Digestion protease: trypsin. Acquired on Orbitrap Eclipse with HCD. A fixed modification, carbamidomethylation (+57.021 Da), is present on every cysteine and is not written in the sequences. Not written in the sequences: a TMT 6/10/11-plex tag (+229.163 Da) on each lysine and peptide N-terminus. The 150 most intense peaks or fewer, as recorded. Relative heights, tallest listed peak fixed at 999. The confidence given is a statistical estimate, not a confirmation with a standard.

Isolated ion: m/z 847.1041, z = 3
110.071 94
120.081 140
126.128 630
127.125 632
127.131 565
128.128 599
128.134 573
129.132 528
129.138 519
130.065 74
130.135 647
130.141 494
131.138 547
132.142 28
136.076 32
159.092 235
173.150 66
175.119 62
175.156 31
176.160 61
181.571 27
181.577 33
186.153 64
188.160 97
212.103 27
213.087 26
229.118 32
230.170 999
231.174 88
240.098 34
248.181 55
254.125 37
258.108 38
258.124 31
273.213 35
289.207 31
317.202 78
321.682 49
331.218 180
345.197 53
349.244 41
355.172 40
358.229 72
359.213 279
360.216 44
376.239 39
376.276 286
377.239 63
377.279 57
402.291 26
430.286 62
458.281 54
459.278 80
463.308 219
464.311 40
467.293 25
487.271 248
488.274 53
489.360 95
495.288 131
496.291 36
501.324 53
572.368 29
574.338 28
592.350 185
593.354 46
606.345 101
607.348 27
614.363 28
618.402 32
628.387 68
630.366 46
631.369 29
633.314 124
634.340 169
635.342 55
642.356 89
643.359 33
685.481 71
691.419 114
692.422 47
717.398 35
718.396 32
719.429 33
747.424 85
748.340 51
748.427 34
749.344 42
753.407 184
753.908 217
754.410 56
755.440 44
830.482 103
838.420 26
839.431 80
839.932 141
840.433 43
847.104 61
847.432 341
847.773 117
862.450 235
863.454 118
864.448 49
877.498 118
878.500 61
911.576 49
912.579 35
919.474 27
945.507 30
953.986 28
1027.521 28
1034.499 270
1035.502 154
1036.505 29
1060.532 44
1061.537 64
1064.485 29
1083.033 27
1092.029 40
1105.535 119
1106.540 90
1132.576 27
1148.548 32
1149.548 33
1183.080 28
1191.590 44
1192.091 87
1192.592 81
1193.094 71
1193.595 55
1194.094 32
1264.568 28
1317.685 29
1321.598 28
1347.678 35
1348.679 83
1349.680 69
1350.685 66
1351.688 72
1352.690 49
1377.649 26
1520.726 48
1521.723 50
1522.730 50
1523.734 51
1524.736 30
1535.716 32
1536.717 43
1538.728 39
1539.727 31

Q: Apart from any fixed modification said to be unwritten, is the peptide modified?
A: No reportable modification.

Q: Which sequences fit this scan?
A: EQFLDGDAWTNRWVESK
Chance of being right: 99%

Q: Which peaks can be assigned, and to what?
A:
ion	m/z
y1	376.276
y2	463.308
y3	592.350
y4	691.419
y5	877.498
y10^2+	753.407
y12^2+	839.431
b1	359.213
b2	487.271
b3	634.340
b4	747.424
b5	862.450
b6	919.474
b7	1034.499
b8	1105.535
y3-H2O	574.338
a1	331.218
a2	459.278
a3	606.345
a4	719.429
parent^3+	847.104
int. LD	229.118
int. AW	258.124
immonium F	120.081
immonium W	159.092
whole tag	230.170
reporter ion	126.128
reporter ion	127.125
reporter ion	127.131
reporter ion	128.128
reporter ion	128.134
reporter ion	129.132
reporter ion	129.138
reporter ion	130.135
reporter ion	130.141
reporter ion	131.138
reporter ion M+1	132.142
whole tag M+1	231.174
b1 M+1	360.216
y1 M+1	377.279
y2 M+1	464.311
b2 M+1	488.274
y3 M+1	593.354
a3 M+1	607.348
b3 M+1	635.342
y4 M+1	692.422
b4 M+1	748.427
y10^2+ M+1	753.908
y10^2+ M+2	754.410
y12^2+ M+1	839.932
y12^2+ M+2	840.433
b5 M+1	863.454
y5 M+1	878.500
b7 M+1	1035.502
b7 M+2	1036.505
b8 M+1	1106.540

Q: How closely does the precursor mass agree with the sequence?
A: Calculated m/z: 847.1042; error: -0.2 ppm.

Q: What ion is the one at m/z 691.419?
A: The peak at m/z 691.419 belongs to y4, i.e. the last 4 residues (VESK), charge 1+.

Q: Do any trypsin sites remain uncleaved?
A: Uncut after R12; total 1.

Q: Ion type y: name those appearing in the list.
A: y1, y2, y3, y4, y5, y10 and y12.